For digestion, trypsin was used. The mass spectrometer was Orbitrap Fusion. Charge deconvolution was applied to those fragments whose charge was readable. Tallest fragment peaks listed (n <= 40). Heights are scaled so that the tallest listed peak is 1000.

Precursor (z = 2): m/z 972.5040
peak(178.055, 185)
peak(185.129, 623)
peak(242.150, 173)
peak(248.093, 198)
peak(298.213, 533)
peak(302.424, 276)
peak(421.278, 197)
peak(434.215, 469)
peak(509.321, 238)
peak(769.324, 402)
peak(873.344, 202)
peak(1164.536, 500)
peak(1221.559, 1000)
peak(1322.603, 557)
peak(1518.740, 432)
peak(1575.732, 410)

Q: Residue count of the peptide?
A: It contains 19 residues.

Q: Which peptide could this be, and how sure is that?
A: IALAGPVTGPVAQYGDMQR - 0.99

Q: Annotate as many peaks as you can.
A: 1221.559 y11; 185.129 b2; 1322.603 y12; 298.213 b3; 1164.536 y10; 434.215 y3; 1518.740 y14; 1575.732 y15; 769.324 y6; 242.150 LAG internal